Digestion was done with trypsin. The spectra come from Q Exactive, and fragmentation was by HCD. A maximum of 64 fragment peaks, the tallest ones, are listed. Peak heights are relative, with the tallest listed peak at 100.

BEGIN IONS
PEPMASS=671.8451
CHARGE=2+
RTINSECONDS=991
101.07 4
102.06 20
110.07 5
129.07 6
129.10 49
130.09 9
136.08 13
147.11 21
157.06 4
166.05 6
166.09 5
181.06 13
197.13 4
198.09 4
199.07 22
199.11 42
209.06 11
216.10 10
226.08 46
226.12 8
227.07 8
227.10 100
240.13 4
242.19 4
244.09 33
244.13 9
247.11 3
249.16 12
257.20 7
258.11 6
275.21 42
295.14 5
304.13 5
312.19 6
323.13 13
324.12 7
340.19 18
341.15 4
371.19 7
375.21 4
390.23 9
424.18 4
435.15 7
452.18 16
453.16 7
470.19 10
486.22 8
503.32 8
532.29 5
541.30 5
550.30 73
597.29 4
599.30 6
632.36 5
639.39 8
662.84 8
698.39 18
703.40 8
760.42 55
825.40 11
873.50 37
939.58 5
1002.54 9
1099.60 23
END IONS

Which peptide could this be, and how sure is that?
ENPEIGAELDKK - high, 99%

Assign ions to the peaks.
101.07 = internal-GA-CO; 102.06 = a1; 129.07 = internal-GA; 129.10 = y1-H2O; 130.09 = y1-NH3; 147.11 = y1; 199.11 = internal-PE-CO; 216.10 = a2; 226.08 = b2-H2O; 227.07 = b2-NH3; 227.10 = internal-PE; 244.09 = b2; 244.13 = internal-DK; 257.20 = y2-H2O; 258.11 = internal-GAE; 275.21 = y2; 323.13 = b3-H2O; 324.12 = b3-NH3; 340.19 = internal-PEI; 341.15 = b3; 371.19 = internal-EIGA; 390.23 = y3; 452.18 = b4-H2O; 453.16 = b4-NH3; 470.19 = b4; 503.32 = y4; 541.30 = y10-H2O^2+; 550.30 = y10^2+; 597.29 = internal-PEIGAE; 632.36 = y5; 662.84 = precursor-H2O^2+; 703.40 = y6; 760.42 = y7; 873.50 = y8; 1002.54 = y9; 1099.60 = y10

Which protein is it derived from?
Protein RecA (recA, B6ENH8), residues 310 to 321.

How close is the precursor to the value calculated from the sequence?
The error is -1.5 ppm relative to the theoretical m/z of 671.8461.

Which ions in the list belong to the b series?
b2, b3 and b4.

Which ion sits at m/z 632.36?
The peak at m/z 632.36 comes from y5, that is, the last 5 residues (ELDKK), charge 1+.